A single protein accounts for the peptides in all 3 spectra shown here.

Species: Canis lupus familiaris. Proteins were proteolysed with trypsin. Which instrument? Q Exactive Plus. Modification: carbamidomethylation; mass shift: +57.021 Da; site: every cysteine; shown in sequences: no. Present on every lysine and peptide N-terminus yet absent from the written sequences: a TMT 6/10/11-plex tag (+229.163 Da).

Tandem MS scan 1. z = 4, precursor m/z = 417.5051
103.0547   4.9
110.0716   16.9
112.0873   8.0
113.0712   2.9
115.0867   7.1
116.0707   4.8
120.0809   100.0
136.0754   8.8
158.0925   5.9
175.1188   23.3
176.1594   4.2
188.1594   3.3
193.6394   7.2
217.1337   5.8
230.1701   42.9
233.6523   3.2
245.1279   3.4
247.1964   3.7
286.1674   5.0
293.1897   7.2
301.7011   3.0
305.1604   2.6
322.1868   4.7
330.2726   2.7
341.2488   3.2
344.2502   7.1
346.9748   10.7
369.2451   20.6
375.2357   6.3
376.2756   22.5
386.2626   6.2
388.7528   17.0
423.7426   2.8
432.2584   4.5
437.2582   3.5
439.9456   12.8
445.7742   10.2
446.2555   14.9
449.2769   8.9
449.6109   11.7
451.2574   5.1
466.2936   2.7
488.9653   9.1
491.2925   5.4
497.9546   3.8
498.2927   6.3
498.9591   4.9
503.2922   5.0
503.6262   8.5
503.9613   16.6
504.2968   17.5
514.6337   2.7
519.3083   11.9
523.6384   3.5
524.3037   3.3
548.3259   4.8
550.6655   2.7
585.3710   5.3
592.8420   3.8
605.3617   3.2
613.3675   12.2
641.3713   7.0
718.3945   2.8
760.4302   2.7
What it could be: {"RPFFNPKFR": "99%"}
Peak assignments: 175.1188: y1, 322.1868: y2, 388.7528: y4++, 445.7742: y5++, 519.3083: y6++, 592.8420: y7++, 641.3713: y8++, 193.6394: b1++, 446.2555: b5++, 449.2769: b7+++, 158.0925: y1-NH3, 305.1604: y2-NH3, 466.2936: b2-NH3, 233.6523: b2-NH3++, 613.3675: b3-NH3, 760.4302: b4-NH3, 217.1337: int PF-CO, 245.1279: int PF, 112.0873: imm(R-NH3), 120.0809: imm(F), 230.1701: intact tag, 449.6109: b7+++ isotope

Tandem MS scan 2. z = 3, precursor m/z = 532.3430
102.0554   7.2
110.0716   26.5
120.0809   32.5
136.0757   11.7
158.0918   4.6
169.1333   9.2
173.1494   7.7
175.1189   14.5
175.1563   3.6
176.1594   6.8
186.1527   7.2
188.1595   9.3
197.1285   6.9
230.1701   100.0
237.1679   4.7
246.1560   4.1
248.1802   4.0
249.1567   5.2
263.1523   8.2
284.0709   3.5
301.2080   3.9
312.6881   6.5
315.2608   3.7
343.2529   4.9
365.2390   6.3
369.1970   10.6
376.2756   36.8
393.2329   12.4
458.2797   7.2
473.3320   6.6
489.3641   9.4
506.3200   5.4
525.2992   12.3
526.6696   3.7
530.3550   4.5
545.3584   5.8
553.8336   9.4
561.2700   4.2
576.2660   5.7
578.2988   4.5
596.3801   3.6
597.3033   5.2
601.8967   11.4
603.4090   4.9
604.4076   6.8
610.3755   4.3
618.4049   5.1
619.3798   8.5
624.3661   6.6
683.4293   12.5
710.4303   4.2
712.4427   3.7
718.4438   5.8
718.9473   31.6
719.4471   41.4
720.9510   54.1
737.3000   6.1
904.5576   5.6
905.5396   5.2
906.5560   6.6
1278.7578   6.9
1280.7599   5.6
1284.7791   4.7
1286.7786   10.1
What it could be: {"YINKEIK": "95%"}
Peak assignments: 376.2756: y1, 489.3641: y2, 618.4049: y3, 545.3584: y5++, 601.8967: y6++, 393.2329: b1, 506.3200: b2, 553.8336: b5++, 610.3755: b6++, 365.2390: a1, 526.6696: precursor-NH3+++, 102.0554: imm(E), 136.0757: imm(Y), 230.1701: intact tag

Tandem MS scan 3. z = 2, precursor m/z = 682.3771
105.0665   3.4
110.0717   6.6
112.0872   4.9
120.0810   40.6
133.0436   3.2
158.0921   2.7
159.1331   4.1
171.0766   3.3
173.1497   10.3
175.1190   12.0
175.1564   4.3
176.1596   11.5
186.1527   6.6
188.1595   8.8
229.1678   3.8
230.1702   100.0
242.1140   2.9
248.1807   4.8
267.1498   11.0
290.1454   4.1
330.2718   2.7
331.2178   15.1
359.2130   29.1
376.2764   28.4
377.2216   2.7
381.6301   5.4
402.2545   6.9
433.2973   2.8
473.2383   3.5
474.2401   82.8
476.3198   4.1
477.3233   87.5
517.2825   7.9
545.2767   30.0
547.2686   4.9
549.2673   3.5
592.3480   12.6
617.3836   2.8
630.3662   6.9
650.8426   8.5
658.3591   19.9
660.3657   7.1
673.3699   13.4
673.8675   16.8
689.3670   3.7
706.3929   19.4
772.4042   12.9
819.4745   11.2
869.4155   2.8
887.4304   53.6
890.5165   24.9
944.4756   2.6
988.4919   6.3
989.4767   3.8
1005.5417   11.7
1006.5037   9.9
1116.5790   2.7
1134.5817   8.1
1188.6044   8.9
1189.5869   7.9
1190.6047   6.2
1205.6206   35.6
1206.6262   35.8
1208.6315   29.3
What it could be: {"EDALNDTK": "99%"}
Peak assignments: 376.2764: y1, 477.3233: y2, 592.3480: y3, 706.3929: y4, 819.4745: y5, 890.5165: y6, 1005.5417: y7, 359.2130: b1, 474.2401: b2, 545.2767: b3, 658.3591: b4, 772.4042: b5, 887.4304: b6, 689.3670: y4-NH3, 869.4155: b6-H2O, 331.2178: a1, 517.2825: a3, 630.3662: a4, 673.3699: precursor-H2O++, 673.8675: precursor-NH3++, 230.1702: intact tag

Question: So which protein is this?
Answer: Clusterin (CLU, P25473).

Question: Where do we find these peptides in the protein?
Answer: YINKEIK (41-47), EDALNDTK (82-89), RPFFNPKFR (215-223).

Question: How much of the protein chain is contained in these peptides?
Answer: 24/445 residues (5%).